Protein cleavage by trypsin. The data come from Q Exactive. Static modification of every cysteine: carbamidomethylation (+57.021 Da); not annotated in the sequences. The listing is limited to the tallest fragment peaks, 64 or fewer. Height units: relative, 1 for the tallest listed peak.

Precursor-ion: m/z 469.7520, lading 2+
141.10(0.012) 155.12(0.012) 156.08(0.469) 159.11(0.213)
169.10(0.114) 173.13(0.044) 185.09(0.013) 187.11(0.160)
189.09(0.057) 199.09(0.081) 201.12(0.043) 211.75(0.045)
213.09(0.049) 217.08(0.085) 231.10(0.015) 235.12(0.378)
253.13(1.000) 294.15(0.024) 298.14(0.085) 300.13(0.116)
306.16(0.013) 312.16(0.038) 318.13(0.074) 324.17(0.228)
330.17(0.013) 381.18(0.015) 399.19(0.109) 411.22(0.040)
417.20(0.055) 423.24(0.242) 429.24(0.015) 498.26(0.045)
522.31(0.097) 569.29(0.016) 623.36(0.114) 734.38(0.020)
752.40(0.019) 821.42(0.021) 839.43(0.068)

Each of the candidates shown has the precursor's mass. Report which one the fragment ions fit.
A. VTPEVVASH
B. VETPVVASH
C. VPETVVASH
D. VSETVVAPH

Option: D; peptide: VSETVVAPH. Matched b and y ions stand at 3 for A, 3 for B, 2 for C and 10 for D.

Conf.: confident
Peak labels: y1 at 156.08, a2 at 159.11, b2-H2O at 169.10, int. TV-CO at 173.13, b2 at 187.11, int. SE-CO at 189.09, int. TV at 201.12, int. ET-H2O at 213.09, int. SE at 217.08, int. ET at 231.10, y2-H2O at 235.12, y2 at 253.13, b3-H2O at 298.14, y3-H2O at 306.16, int. ETV-H2O at 312.16, int. SET at 318.13, y3 at 324.17, int. ETV at 330.17, b4-H2O at 399.19, b4 at 417.20, y4 at 423.24, int. ETVV at 429.24, b5-H2O at 498.26, y5 at 522.31, y6 at 623.36, y7-H2O at 734.38, y7 at 752.40, y8-H2O at 821.42, y8 at 839.43